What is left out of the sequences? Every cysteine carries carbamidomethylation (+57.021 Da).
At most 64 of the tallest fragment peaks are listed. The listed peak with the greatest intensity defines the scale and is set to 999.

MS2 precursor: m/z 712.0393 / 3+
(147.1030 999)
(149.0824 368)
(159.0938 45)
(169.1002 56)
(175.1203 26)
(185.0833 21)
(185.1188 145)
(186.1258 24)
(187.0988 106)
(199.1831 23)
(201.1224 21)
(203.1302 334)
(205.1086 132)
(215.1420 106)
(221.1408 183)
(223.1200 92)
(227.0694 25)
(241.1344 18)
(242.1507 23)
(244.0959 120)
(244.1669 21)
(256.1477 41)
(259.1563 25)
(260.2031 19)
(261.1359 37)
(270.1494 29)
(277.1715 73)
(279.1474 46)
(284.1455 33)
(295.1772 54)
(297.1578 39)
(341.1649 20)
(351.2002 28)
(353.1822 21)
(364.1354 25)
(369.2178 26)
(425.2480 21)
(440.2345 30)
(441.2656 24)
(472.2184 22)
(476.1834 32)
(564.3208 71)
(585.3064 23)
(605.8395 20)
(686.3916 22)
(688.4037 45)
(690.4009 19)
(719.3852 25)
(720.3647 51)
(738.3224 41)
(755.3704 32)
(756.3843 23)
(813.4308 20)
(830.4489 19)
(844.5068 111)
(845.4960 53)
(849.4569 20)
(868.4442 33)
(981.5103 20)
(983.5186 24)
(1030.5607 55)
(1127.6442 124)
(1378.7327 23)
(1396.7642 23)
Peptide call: DQYSMLPATPWGVWEIIK (confidence 0.80)
Annotated peaks: [(159.09, "immonium W"), (227.07, "b2-NH3"), (244.10, "b2"), (260.20, "y2"), (476.18, "b4-H2O"), (564.32, "y9(2+)"), (605.84, "y10-H2O(2+)"), (688.40, "y5"), (738.32, "b6"), (844.51, "y7"), (1030.56, "y8"), (1127.64, "y9"), (1378.73, "y12-H2O"), (1396.76, "y12")]

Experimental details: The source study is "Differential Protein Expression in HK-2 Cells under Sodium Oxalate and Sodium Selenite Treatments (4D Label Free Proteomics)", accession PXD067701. Derived from Homo sapiens. Sample details: strain: HK-2; material: cells. Digestion of the proteins employed trypsin. The mass spectrometer used was Q Exactive, with HCD as the fragmentation method.